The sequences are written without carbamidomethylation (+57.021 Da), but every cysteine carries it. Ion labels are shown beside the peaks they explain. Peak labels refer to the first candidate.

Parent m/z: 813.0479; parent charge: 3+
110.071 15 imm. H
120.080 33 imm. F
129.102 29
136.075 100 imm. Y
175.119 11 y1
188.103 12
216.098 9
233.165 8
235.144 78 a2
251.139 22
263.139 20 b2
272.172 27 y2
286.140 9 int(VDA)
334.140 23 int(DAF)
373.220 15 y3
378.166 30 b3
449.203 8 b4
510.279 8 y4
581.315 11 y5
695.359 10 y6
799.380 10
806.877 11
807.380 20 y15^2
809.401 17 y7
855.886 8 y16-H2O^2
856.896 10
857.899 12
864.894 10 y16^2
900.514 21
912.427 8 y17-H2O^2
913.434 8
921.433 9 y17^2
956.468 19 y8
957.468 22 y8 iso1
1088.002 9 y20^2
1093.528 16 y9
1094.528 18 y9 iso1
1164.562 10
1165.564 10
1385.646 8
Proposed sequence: YVDAFIDGGVGYSHFNNAHTPR
ID confidence: 0.75
Competing matches: n/a

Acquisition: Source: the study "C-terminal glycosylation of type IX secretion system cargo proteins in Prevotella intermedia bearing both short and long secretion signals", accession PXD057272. Taxon: Prevotella intermedia ATCC 25611 = DSM 20706. Conditions of this sample: strain: ATCC 25611; medium: brain-heart infusion and tryptic soy broth with hemin, vitamin K and cysteine; time: 24 h growth. Proteins were proteolysed with trypsin. Tandem mass spectra were obtained on Orbitrap Fusion Lumos.